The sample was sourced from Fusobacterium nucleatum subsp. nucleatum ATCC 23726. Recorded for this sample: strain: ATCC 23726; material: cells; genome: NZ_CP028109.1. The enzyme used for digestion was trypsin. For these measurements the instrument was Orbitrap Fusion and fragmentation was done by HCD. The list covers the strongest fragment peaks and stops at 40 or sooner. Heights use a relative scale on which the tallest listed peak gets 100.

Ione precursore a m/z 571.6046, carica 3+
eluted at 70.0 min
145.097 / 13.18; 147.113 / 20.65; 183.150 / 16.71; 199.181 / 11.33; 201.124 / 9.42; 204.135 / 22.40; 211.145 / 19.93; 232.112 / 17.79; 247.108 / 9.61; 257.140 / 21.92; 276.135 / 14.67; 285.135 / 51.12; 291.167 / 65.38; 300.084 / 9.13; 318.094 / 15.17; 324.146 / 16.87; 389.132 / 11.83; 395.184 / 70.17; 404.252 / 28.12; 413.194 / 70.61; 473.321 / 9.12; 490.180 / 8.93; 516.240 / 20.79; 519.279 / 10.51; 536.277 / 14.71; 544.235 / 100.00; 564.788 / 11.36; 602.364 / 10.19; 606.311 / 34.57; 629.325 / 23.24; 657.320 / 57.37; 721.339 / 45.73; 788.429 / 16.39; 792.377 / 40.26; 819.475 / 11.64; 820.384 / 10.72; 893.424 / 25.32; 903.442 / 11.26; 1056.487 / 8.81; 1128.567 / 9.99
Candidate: HFQMIYTADSDISGK
ID confidence: 0.99
Close rivals: none found
Mods: none
Formula: C75H113N19O25S
Precursor error: +2.6 ppm
Share of listed intensity explained: 79%
Bonds covered: 13 of 14
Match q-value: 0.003
Source protein: DUF4198 domain-containing protein (HMPREF0397_1623, D5REI8)
Residues: 22-36
Organism: Fusobacterium nucleatum
Measured neutral mass: 1711.792 Da
Fragment ions:
b4: 544.235
b3: 413.194
b3-H2O: 395.184
y3: 291.167
b5: 657.320
b2: 285.135
y7: 721.339
y8: 792.377
y6: 606.311
y4: 404.252
y9: 893.424
a5: 629.325
y2: 204.135
a2: 257.140
a4: 516.240
y1: 147.113
DSD internal: 318.094
FQ internal: 276.135
ADSD internal: 389.132
b6: 820.384
y5: 519.279
IS internal: 201.124
DSD-H2O internal: 300.084
y10: 1056.487